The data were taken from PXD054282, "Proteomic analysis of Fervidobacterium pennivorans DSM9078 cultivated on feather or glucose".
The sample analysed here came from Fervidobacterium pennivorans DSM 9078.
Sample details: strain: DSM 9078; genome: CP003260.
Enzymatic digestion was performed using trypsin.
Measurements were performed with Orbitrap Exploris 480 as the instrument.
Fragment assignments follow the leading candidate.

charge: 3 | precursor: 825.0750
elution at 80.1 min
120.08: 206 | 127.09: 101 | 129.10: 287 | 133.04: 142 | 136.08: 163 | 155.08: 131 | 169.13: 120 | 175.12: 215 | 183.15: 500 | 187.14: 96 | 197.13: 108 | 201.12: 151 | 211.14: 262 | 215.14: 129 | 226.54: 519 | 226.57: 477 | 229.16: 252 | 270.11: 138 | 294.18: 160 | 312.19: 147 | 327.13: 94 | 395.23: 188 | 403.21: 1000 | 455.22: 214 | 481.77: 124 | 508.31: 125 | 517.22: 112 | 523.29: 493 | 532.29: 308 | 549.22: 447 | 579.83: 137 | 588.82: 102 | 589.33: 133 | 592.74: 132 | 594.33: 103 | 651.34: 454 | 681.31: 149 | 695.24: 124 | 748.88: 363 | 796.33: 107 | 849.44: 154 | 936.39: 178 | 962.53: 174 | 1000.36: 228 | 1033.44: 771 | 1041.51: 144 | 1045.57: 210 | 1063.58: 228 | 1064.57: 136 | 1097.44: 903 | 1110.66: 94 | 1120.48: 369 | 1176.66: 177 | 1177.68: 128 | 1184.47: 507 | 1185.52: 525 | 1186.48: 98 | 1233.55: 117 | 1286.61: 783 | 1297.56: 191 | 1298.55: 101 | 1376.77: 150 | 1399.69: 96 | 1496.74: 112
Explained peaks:
- 175.12: y1 +R
- 403.21: y3 +PM
- 681.31: y5 +YD
- 796.33: y6 +D
- 1097.44: y9 +PGM[Oxidation]
- 549.22: y9^2
- 1184.47: y10 +S
- 592.74: y10^2
- 1297.56: y11 +L
- 155.08: b2 +GP
- 270.11: b3 +D
- 327.13: b4 +G
- 455.22: b5 +K
- 651.34: b7 +PV
- 849.44: b9 +PT
- 962.53: b10 +L
- 481.77: b10^2
- 1063.58: b11 +T
- 532.29: b11^2
- 1176.66: b12 +L
- 1376.77: b14 +LS
- 1033.44: y9-64
- 517.22: y9-64^2
- 1120.48: y10-64
- 1233.55: y11-64
- 1045.57: b11-18
- 523.29: b11-18^2
- 579.83: b12-18^2
- 127.09: a2
- 169.13: int. PV-28
- 187.14: int. TL-28
- 197.13: int. PV
- 201.12: int. LS
- 215.14: int. TL
- 294.18: int. PVP
- 312.19: int. PTL
- 395.23: int. PVPT
- 508.31: int. PVPTL
- 594.33: int. PDGKPV
- 695.24: int. PGM[Oxidation]DYD
- 136.08: imm Y
Top hit: GPDGKPVPTLTLLSPGM[Oxidation]DYDPMR (0.99)
Calculated monoisotopic mass: 2472.2029 Da | Mass error: +0.1 ppm | Share of listed intensity explained: 63% | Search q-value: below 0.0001 | Organism: Fervidobacterium pennivorans | Neutral mass: 2472.203 Da | Stretches of unproven order: G1-P2, P6-V7, P8-T9, P15-M17, Y19-D20, P21-M22